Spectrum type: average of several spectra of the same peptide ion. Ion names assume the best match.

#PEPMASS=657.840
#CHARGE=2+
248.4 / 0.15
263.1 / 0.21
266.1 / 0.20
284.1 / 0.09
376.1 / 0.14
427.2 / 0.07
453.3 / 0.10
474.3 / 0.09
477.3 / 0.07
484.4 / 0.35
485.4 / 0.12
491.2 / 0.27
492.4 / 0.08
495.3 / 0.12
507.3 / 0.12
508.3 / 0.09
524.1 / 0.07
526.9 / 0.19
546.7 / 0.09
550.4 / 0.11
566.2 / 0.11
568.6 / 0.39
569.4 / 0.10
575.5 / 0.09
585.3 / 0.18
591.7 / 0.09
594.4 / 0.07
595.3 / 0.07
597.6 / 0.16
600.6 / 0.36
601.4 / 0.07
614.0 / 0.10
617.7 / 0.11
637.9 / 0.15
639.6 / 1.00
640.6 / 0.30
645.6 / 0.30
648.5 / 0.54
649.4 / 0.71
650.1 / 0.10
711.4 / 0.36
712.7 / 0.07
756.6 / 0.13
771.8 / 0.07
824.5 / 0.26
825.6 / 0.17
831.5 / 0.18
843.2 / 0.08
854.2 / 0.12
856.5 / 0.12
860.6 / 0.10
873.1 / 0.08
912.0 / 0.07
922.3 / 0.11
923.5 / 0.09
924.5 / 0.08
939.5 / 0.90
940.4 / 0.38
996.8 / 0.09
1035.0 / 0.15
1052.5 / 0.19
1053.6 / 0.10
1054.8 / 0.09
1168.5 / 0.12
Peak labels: 263.1 (b2) | 266.1 (y2-H2O) | 284.1 (y2) | 376.1 (b3) | 484.4 (y4) | 485.4 (y4 13C) | 491.2 (b4) | 492.4 (b4 13C) | 526.9 (y9²⁺) | 600.6 (y10²⁺) | 648.5 (precursor-H2O²⁺) | 711.4 (y6) | 824.5 (y7) | 825.6 (y7 13C) | 831.5 (b7) | 939.5 (y8) | 940.4 (y8 13C) | 1052.5 (y9) | 1053.6 (y9 13C) | 1168.5 (b10)
Ranking:
- DM(ox)IDINLSIHK (0.99)
Chemical formula: C56H95N15O19S
Intensity explained: 44%
Organism: Plasmodium falciparum

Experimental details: The sample derives from Plasmodium falciparum. Spectra were acquired by CID fragmentation. Fragment masses are of low resolution, good to about 0.5 m/z.